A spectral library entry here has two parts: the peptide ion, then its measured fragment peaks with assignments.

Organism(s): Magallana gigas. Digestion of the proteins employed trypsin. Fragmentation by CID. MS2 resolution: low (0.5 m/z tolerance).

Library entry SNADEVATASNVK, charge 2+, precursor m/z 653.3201
{360.38, 872} (y3);{447.38, 1545} (y4);{463.40, 581};{483.48, 605};{507.23, 525};{518.41, 880} (y5);{571.51, 531};{578.00, 593}
{581.16, 683};{587.37, 790};{588.39, 563};{589.41, 1136};{591.43, 820};{608.47, 554};{609.35, 1109};{611.39, 745}
{616.31, 1627} (b6);{617.39, 518} (b6 iso1);{618.39, 706};{619.52, 2820} (y6);{620.51, 579} (y6 iso1);{621.29, 1383};{622.18, 1469};{625.41, 828}
{631.29, 2178};{632.24, 638};{634.65, 3284};{635.51, 6553};{636.38, 2119};{637.33, 728};{641.91, 551};{644.20, 10000} (prec-H2O 2+)
{644.92, 2837};{687.20, 1057} (b7);{690.51, 3237} (y7);{789.44, 931} (y8);{841.35, 799} (b9-H2O);{859.25, 632};{946.39, 726} (b10);{1033.38, 653}
Estimated probability: 0.99